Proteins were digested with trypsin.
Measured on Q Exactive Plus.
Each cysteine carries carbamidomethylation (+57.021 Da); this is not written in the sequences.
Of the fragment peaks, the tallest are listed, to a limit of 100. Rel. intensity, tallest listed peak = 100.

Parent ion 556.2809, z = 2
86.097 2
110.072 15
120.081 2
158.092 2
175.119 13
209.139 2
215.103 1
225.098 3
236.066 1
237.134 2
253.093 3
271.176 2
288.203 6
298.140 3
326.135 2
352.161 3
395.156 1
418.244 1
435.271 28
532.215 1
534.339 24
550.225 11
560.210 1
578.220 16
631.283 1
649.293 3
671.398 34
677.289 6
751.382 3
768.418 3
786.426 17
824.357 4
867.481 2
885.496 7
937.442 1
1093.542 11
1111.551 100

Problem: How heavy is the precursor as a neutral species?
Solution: 1110.547 Da = 2 × (m/z − 1.00728).

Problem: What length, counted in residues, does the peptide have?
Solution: 9 residues in total.

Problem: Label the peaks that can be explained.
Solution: y1 +R (175.12), y2 +L (288.20), y3 +F (435.27), y4 +V (534.34), y5 +H (671.40), y6 +D (786.43), y7 +V (885.50), b3 +[Gln->pyro-Glu]-QDV (326.14), b5 +DH (578.22), b6 +V (677.29), b7 +F (824.36), b8 +L (937.44), y1-NH3 (158.09), y2-NH3 (271.18), y3-NH3 (418.24), y6-H2O (768.42), y7-H2O (867.48), b5-H2O (560.21), a3 (298.14), a5 (550.23), a6 (649.29), prec (1111.55), internal-HV-CO (209.14), internal-DV (215.10), internal-DH-CO (225.10), internal-HV (237.13), internal-DH (253.09), internal-VDH (352.16), L/I immonium (86.10), H immonium (110.07), F immonium (120.08)

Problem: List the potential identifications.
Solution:
1. [Gln->pyro-Glu]-QDVDHVFLR 0.99

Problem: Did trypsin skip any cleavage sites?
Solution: No missed sites.

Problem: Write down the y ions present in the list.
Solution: y1, y2, y3, y4, y5, y6 and y7.